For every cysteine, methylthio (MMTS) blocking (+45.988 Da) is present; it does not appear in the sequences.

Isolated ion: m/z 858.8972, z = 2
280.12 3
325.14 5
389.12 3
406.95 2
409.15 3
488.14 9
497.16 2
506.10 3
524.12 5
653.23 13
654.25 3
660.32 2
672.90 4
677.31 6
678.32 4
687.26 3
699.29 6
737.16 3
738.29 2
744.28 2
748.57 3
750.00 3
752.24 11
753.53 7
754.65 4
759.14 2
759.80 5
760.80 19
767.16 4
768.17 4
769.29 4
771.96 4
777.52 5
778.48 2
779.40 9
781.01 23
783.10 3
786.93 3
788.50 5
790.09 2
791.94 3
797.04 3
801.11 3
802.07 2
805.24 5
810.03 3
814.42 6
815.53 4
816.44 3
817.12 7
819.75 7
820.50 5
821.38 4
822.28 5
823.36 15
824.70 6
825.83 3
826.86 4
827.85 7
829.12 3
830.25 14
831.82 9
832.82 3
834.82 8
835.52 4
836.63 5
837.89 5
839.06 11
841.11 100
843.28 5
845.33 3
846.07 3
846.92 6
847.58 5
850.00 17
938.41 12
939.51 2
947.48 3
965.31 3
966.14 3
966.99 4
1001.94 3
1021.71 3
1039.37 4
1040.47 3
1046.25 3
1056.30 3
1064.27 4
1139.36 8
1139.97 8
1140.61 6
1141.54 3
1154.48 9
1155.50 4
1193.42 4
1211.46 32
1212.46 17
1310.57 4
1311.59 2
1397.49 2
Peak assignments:
y3 +SFR: 409.15
y4 +D: 524.12
y5 +E: 653.23
y6 +V: 752.24
y7 +W: 938.41
y8 +T: 1039.37
y9 +D: 1154.48
y10 +G: 1211.46
y11 +V: 1310.57
y13(2+) +YS: 781.01
y14(2+) +V: 830.25
b7: 678.32
b8 +T: 779.40
b9 +W: 965.31
b4-18: 389.12
b5-18: 488.14
b7-18: 660.32
b9-18: 947.48
prec-18(2+): 850.00
y5 iso1: 654.25
y7 iso1: 939.51
y8 iso1: 1040.47
y9 iso1: 1155.50
y10 iso1: 1212.46
y11 iso1: 1311.59
Peptide matches:
1. GVYSVGDTWVEDSFR (confidence 99%)
Modified residues: none | Monoisotopic mass: 1715.7791 Da | Explained intensity: 32% | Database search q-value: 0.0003 | Taxon: Caenorhabditis elegans | Measured neutral mass: 1715.780 Da | Order taken from the database: Y3-S4, S13-R15

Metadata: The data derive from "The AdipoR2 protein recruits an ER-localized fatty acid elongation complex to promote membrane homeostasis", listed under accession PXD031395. Species in the dataset: Caenorhabditis elegans and Homo sapiens. Sample conditions: material: whole worms; extract: anti-HA immunoprecipitate; method: Orbitrap Fusion, CID ion trap. Digestion of the proteins employed trypsin. These are CID spectra. The fragment scans are low resolution (about ±0.5 m/z).